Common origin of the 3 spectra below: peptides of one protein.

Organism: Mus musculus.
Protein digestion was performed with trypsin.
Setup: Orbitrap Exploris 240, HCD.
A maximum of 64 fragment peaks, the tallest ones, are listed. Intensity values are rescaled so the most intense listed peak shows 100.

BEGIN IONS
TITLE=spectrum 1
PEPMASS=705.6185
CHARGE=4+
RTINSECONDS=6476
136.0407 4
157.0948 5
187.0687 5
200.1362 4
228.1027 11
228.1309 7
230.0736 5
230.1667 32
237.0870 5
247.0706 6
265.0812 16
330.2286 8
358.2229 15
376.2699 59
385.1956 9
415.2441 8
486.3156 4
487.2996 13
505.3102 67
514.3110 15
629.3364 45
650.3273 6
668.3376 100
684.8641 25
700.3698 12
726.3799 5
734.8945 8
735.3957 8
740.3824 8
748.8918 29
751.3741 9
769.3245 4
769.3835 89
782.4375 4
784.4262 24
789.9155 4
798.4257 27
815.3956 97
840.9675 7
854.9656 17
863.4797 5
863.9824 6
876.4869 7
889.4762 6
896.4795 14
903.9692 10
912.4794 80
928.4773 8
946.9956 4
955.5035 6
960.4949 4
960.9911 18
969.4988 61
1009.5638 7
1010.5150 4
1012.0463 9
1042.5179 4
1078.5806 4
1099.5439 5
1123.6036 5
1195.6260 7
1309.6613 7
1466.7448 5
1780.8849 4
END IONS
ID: [+229.1629]-QGVDADINGLRQVLDNLTM[+31.9898]EK[+229.1629]
Confidence: 0.90
Lower-ranked matches: none close
Fragment ions:
157.09,int GV
187.07,int DA
200.14,int IN-CO
228.13,int IN
230.07,int DN
230.17,tag ion
237.09,int TM[+31.9898]-CO
247.07,int TM[+31.9898]-H2O
265.08,int TM[+31.9898]
330.23,a1
358.22,b1
376.27,y1
385.20,y4^2+
415.24,b2
486.32,a3
487.30,y2-H2O
505.31,y2
514.31,b3
629.34,b4
650.33,y3-H2O
668.34,y3
684.86,b11^2+
700.37,b5
740.38,b12-NH3^2+
748.89,b12^2+
751.37,y4-H2O
769.38,y4
789.92,b13-NH3^2+
798.43,b13^2+
815.40,b6
854.97,b14^2+
889.48,y13^2+
903.97,b15-NH3^2+
912.48,b15^2+
928.48,b7
960.49,b16-H2O^2+
960.99,b16-NH3^2+
969.50,b16^2+
1042.52,b8
1099.54,b9

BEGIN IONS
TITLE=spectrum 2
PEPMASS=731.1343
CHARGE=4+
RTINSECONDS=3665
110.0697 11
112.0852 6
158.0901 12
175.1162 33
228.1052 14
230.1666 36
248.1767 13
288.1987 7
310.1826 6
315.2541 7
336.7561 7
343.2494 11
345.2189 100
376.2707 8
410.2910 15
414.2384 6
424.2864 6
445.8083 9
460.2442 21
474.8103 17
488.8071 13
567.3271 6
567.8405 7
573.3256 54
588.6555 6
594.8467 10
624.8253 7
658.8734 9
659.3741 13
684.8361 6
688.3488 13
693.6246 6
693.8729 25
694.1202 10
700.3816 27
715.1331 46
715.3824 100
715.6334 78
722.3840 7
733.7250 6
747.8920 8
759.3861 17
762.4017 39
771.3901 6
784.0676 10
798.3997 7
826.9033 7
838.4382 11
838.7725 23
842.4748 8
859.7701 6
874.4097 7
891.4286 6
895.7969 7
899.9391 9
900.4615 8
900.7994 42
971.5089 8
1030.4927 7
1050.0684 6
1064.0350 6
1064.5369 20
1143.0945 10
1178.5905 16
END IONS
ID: [+229.1629]-IK[+229.1629]FEM[+15.9949]EQNLRQGVDADIN[+0.9840]GLR
Confidence: 0.99
Lower-ranked matches: none close
Fragment ions:
112.09,imm(R-NH3)
158.09,y1-NH3
175.12,y1
230.17,tag ion
288.20,y2
315.25,a1
343.25,b1
345.22,y3
424.29,b3^2+
460.24,y4
488.81,b4^2+
573.33,y5
588.66,b10^3+
688.35,y6
715.13,parent-CH4SO^4+
715.38,parent-CH4SO^4+ isotope
715.63,parent-CH4SO^4+ 2nd isotope
747.89,b8^2+
759.39,y7
771.39,y14^2+
826.90,y15-NH3^2+
859.77,b18^3+
874.41,y8
891.43,y16-NH3^2+
899.94,y16^2+
1030.49,y10

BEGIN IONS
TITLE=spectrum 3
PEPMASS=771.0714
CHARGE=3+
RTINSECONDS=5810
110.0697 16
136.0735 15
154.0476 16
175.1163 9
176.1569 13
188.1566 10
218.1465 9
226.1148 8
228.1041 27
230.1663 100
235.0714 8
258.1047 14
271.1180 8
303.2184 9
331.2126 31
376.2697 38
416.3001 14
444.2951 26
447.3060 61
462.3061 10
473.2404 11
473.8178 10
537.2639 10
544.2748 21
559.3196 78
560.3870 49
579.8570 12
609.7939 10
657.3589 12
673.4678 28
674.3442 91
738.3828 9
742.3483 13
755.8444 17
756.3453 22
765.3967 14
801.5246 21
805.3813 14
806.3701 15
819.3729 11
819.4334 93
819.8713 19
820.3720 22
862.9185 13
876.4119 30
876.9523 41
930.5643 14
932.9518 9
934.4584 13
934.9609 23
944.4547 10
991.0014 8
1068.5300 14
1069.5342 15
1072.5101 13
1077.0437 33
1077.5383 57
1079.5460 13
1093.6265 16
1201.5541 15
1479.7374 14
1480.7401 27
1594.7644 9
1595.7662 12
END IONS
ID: [+229.1629]-TLN[+0.9840]DMRQEYEQLIAK[+229.1629]
Confidence: 0.99
Lower-ranked matches: none close
Fragment ions:
136.07,imm(Y)
230.17,tag ion
258.10,int QE
303.22,a1
331.21,b1
376.27,y1
416.30,a2
444.30,b2
447.31,y2
559.32,b3
560.39,y3
609.79,b8^2+
673.47,y4
674.34,b4
755.84,b10^2+
756.35,b10^2+ isotope
765.40,parent-NH3^3+
801.52,y5
805.38,b5
819.43,y11^2+
819.87,b11^2+
820.37,b11^2+ isotope
876.41,b12^2+
876.95,y12^2+
930.56,y6
932.95,b13^2+
934.46,y13^2+
934.96,y13^2+ isotope
944.45,b6-NH3
991.00,y14^2+
1072.51,b7-NH3
1093.63,y7
1201.55,b8-NH3

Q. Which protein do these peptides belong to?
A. Keratin, type I cytoskeletal 9 (KRT9, P35527, Homo sapiens).

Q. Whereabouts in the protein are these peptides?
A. IKFEMEQNLRQGVDADINGLR (241-261), QGVDADINGLRQVLDNLTMEK (251-271), TLNDMRQEYEQLIAK (322-336).

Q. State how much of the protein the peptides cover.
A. Coverage: 46 of 623 residues, 7%.